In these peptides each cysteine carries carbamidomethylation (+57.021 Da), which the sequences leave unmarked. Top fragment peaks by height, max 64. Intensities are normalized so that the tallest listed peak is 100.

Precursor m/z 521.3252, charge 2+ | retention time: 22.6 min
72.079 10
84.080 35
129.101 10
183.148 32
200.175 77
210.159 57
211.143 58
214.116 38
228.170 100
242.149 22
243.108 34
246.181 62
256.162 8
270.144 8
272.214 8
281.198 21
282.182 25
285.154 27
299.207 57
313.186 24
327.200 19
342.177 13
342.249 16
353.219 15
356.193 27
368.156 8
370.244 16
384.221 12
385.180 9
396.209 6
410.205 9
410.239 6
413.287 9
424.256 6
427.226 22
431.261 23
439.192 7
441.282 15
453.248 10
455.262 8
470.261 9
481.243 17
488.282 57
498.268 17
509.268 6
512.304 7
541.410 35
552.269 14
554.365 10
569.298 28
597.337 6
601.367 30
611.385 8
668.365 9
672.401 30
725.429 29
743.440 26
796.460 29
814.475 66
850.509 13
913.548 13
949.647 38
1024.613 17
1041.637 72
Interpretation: KVAAALGNAVK
ID confidence: 0.99
Formula: C46H84N14O13 | Theoretical neutral mass: 1040.6342 Da | Explained intensity: 76% | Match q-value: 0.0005 | Precursor neutral mass: 1040.636 Da | Order taken from the database: V10-K11
Ion assignments:
  246.181 y2
  431.261 y4
  488.282 y5
  601.367 y6
  672.401 y7
  743.440 y8
  814.475 y9
  913.548 y10
  228.170 b2
  299.207 b3
  370.244 b4
  441.282 b5
  554.365 b6
  611.385 b7
  725.429 b8
  796.460 b9
  129.101 y1-H2O
  210.159 b2-H2O
  211.143 b2-NH3
  281.198 b3-H2O
  282.182 b3-NH3
  353.219 b4-NH3
  424.256 b5-NH3
  200.175 a2
  342.249 a4
  413.287 a5
  1041.637 parent
  214.116 int(AAA)
  242.149 int(VAA)
  243.108 int(GNA)
  285.154 int(LGN)
  313.186 int(VAAA)
  327.200 int(AAAL)
  342.177 int(GNAV)
  356.193 int(ALGN)
  72.079 V immonium
  84.080 K-NH3 immonium

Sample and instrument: The sample: extract: tryptic peptide digest. Proteins were proteolysed with trypsin. Source instrument: timsTOF HT.